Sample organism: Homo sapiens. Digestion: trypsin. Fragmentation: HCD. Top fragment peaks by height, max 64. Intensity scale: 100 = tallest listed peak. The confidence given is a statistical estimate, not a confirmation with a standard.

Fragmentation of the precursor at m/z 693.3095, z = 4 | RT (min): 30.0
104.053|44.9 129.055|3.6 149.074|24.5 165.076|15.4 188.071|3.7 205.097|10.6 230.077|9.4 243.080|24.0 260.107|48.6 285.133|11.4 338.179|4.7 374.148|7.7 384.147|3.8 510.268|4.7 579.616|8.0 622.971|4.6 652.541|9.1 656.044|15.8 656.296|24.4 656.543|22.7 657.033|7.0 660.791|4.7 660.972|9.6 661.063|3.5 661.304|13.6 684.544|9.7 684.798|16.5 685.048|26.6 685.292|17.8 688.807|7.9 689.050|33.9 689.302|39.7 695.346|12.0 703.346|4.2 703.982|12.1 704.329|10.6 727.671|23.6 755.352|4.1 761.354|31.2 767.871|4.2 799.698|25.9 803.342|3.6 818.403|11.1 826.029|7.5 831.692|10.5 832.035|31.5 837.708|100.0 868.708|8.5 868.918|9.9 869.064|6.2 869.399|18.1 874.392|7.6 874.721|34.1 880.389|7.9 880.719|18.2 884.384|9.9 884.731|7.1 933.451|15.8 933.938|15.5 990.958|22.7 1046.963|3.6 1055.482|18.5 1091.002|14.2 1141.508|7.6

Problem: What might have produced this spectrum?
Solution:
- MQNDTAEN[Deamidated]ETTEKEEKSESRQER: confident, 99%

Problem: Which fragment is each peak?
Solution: 104.053 = imm. M, 230.077 = internal ND, 243.080 = b2-NH3, 260.107 = b2, 338.179 = y5 2+, 374.148 = b3, 510.268 = y8 2+, 579.616 = y14 3+, 660.972 = y16 3+, 661.304 = y16 3+ 13C, 688.807 = precursor-H2O 4+, 689.050 = precursor-NH3 4+, 689.302 = precursor-NH3 4+ 13C, 703.346 = y11 2+, 703.982 = y17 3+, 727.671 = y18 3+, 761.354 = y19 3+, 767.871 = y12 2+, 799.698 = y20 3+, 818.403 = y13 2+, 837.708 = y21 3+, 868.918 = y14 2+, 874.392 = y7-NH3, 880.389 = y22 3+, 880.719 = y22 3+ 13C, 933.451 = y15 2+, 990.958 = y16 2+, 1046.963 = y17-NH3 2+, 1055.482 = y17 2+, 1091.002 = y18 2+, 1141.508 = y19 2+

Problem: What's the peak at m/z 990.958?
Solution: The annotation at m/z 990.958 is y16 2+, which stands for the last 16 residues (NETTEKEEKSESRQER), charge 2+.

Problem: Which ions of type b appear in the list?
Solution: b2 and b3.

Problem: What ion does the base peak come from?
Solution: The ion y21 3+ accounts for m/z 837.708: the last 21 residues (NDTAENETTEKEEKSESRQER), charge 3+.

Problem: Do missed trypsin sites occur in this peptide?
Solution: The peptide has 3, after K13, K16 and R20.